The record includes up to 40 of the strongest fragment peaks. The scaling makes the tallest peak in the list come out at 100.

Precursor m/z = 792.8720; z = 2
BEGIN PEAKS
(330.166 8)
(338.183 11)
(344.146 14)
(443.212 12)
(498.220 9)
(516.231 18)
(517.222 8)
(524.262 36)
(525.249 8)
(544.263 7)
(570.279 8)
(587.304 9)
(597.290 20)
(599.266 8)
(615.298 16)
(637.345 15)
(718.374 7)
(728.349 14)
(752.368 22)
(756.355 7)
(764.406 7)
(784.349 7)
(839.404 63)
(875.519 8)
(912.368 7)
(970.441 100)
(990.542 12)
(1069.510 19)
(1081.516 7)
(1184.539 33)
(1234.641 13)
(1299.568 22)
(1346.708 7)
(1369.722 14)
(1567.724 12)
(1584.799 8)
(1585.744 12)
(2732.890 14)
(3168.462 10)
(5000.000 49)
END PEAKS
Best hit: ASLDEVMSDIWYR
Confidence: 98%
Competing matches: nothing close
Mods: none
Formula: C70H105N17O23S
Calculated mass: 1583.7290 Da
Backbone bonds with an ion: 7 of 12
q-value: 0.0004
Protein: SNF-related serine/threonine-protein kinase (EDS130_LOCUS14814, A0A814GR25)
Protein positions: 260-272
Marked peaks:
y2: 338.183
internal DEV: 344.146
b5-H2O: 498.220
b5: 516.231
y3: 524.262
a6: 587.304
b6-H2O: 597.290
b6: 615.298
y4: 637.345
y5: 752.368
p-NH3++: 784.349
y6: 839.404
y7: 970.441
y8: 1069.510

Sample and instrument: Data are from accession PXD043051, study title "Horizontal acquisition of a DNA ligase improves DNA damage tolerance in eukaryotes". Source species: Adineta vaga. Sample details: material: whole animal soluble protein extract. Protease for the digest: trypsin. Spectrometer: timsTOF Pro.